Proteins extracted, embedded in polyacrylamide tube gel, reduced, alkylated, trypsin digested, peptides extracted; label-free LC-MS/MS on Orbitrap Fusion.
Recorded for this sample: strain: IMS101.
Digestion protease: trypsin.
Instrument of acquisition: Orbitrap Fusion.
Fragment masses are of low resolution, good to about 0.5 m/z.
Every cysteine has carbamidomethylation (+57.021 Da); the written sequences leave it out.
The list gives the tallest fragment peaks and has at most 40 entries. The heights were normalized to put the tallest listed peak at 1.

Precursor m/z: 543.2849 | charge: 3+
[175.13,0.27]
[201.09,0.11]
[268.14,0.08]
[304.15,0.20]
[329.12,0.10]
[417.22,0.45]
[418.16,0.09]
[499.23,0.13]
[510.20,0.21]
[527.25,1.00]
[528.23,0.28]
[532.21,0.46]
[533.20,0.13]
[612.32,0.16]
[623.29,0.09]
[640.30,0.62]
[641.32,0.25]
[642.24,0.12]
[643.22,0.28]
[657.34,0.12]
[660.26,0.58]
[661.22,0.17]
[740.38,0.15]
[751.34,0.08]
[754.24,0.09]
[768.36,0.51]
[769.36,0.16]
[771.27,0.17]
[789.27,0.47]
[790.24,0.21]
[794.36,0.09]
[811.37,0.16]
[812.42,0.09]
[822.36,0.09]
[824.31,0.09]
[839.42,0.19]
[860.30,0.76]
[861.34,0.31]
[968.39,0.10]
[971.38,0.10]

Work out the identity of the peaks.
175.13 (y1 +R) | 304.15 (y2 +E) | 417.22 (y3 +I) | 532.21 (y4 +D) | 660.26 (y5 +Q) | 789.27 (y6 +E) | 860.30 (y7 +A) | 527.25 (b4) | 640.30 (b5 +L) | 768.36 (b6 +Q) | 839.42 (b7 +A) | 968.39 (b8 +E) | 643.22 (y5-NH3) | 771.27 (y6-H2O) | 971.38 (y8-NH3) | 268.14 (b2-NH3) | 510.20 (b4-NH3) | 623.29 (b5-NH3) | 751.34 (b6-NH3) | 822.36 (b7-NH3) | 499.23 (a4) | 612.32 (a5) | 418.16 (y3 isotope) | 528.23 (b4 isotope) | 533.20 (y4 isotope) | 641.32 (b5 isotope) | 661.22 (y5 isotope) | 769.36 (b6 isotope) | 790.24 (y6 isotope) | 861.34 (y7 isotope)

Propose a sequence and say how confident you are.
QRIELQAEQDIER (0.99)

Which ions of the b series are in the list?
b4, b5, b6, b7 and b8.

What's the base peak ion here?
The m/z 527.25 peak is b4, meaning the first 4 residues (QRIE), charge 1+.